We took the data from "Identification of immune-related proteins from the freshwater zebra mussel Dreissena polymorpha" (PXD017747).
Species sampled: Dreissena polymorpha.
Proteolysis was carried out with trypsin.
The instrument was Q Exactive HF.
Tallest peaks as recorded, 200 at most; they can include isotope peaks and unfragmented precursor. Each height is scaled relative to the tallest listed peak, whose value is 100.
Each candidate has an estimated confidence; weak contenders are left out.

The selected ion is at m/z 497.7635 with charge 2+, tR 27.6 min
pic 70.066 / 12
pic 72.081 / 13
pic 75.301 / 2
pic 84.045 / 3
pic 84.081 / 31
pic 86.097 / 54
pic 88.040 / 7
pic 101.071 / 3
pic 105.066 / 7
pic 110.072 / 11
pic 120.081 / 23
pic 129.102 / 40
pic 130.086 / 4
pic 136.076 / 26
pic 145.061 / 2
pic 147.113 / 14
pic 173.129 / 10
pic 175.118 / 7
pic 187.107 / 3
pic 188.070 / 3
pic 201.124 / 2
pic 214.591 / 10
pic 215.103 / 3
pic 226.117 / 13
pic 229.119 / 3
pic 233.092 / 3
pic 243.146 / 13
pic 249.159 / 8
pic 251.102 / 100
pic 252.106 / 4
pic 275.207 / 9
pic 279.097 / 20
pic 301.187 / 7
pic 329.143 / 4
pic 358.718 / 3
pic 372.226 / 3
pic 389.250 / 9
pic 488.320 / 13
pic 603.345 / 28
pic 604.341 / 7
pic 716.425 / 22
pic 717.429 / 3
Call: DYIDVNKK
Confidence in the match: very strong
PTMs: none
Molecular formula: C44H71N11O15
Monoisotopic mass: 993.5131 Da
Cleavages seen: 6 of 7
Protein match: Uncharacterized protein (DPMN_031592, A0A9D4M2L8)
Organism: Dreissena polymorpha
Precursor neutral mass: 993.512 Da
Order not fixed by the main ion series: D1-Y2
Ions assigned: 147.11 [y1]; 275.21 [y2]; 389.25 [y3]; 488.32 [y4]; 603.35 [y5]; 716.43 [y6]; 358.72 [y6++]; 279.10 [b2]; 129.10 [y1-H2O]; 130.09 [y1-NH3]; 372.23 [y3-NH3]; 88.04 [a1]; 251.10 [a2]; 187.11 [DV-CO internal]; 201.12 [ID-CO internal]; 215.10 [DV internal]; 229.12 [ID internal]; 243.15 [NK internal]; 329.14 [DVN internal]; 72.08 [V immonium]; 84.08 [K-NH3 immonium]; 86.10 [L/I immonium]; 136.08 [Y immonium]; 252.11 [a2 M+1]; 717.43 [y6 M+1]